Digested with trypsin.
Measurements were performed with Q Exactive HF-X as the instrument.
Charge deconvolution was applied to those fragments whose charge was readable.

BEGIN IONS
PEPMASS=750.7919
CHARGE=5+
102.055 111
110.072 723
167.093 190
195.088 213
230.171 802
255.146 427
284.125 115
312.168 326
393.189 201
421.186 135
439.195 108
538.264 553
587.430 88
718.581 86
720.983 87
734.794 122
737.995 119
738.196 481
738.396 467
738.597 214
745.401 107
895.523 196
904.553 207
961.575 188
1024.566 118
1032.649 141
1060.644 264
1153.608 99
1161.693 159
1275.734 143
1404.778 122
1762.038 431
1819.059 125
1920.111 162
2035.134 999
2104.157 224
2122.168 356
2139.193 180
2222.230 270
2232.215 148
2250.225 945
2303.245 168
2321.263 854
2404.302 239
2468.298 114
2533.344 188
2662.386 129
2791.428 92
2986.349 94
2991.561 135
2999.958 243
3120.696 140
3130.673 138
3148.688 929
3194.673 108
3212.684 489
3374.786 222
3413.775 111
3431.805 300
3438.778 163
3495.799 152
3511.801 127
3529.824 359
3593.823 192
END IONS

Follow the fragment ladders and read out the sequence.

A neutral mass of 3748.923 Da follows from the precursor at m/z 750.7919 with charge 5+.

y ions, from the C-terminus, starting at water plus a proton (19.018):
y2 255.146: +236.128 = maybe H + V; order not shown
y3 312.168: +57.022 = G
y5 538.264: +226.096 = maybe E + P; order not shown
y6 895.523: +357.259 = K(+229.16)
y7 1024.566: +129.043 = E
y8 1153.608: +129.042 = E
Delta mass, final y ion to intact peptide (MH+): 2596.32 = a gap (residues unknown)

For the b series, read from the N-terminus and start from a proton (1.007):
b1 587.430: +586.423 = K(+229.16) with the terminal +229.16
b? 904.553: +317.123 = maybe M + W; order not shown
b? 961.575: +57.022 = G
b? 1060.644: +99.069 = V
b? 1161.693: +101.049 = T
b? 1275.734: +114.041 = N
b? 1404.778: +129.044 = E
b? 1762.038: +357.260 = K(+229.16)
b? 1819.059: +57.021 = G
b? 1920.111: +101.052 = T
b? 2035.134: +115.023 = D
b? 2122.168: +87.034 = S
b? 2250.225: +128.057 = Q
b? 2321.263: +71.038 = A
b? 2468.298: +147.035 = M(+15.99)
b? 3212.684: +744.386 = a gap (residues unknown)
b? 3438.778: +226.094 = maybe E + P; order not shown
b? 3495.799: +57.021 = G
What remains between the final b ion and the whole peptide (MH+, less water)? 236.12 = maybe H + V; order not shown

Across the two ladders, b 2468.298 to the complement of y 1153.608: 129.03 = E

That gives [TMT6plex]-K[TMT6plex]<gap 317.123>GVTNEK[TMT6plex]GTDSQAM[Oxidation]EEEK[TMT6plex]<gap 226.094>G<gap 236.128>; these steps do not settle the rest.

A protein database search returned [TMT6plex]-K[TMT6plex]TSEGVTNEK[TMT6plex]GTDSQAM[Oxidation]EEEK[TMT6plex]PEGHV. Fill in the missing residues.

TSE weighs 317.122, for the gap of 317.123.
PE weighs 226.095, for the gap of 226.094.
HV weighs 236.127, for the gap of 236.128.
Its calculated mass is 3748.924 Da, and the precursor gives 3748.923.

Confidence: confident
Annotated peaks:
* 102.055 = imm. E
* 110.072 = imm. H
* 167.093 = int GH-CO
* 195.088 = int GH
* 230.171 = tag ion
* 255.146 = y2
* 284.125 = int PEG
* 312.168 = y3
* 421.186 = int PEGH
* 538.264 = y5
* 587.430 = b1
* 737.995 = precursor-CH4SO 5+
* 738.196 = precursor-CH4SO 5+ 13C
* 738.396 = precursor-CH4SO 5+ 13C2
* 738.597 = precursor-CH4SO 5+ 13C3
* 745.401 = int EEEK[TMT6plex]
* 895.523 = y6
* 904.553 = b4
* 961.575 = b5
* 1024.566 = y7
* 1032.649 = a6
* 1060.644 = b6
* 1153.608 = y8
* 1161.693 = b7
* 1275.734 = b8
* 1404.778 = b9
* 1762.038 = b10
* 1819.059 = b11
* 1920.111 = b12
* 2035.134 = b13
* 2104.157 = b14-H2O
* 2122.168 = b14
* 2222.230 = a15
* 2232.215 = b15-H2O
* 2250.225 = b15
* 2303.245 = b16-H2O
* 2321.263 = b16
* 2404.302 = b17-CH4SO
* 2468.298 = b17
* 2533.344 = b18-CH4SO
* 2662.386 = b19-CH4SO
* 2791.428 = b20-CH4SO
* 3148.688 = b21-CH4SO
* 3194.673 = b21-H2O
* 3212.684 = b21
* 3374.786 = b23-CH4SO
* 3431.805 = b24-CH4SO
* 3438.778 = b23
* 3495.799 = b24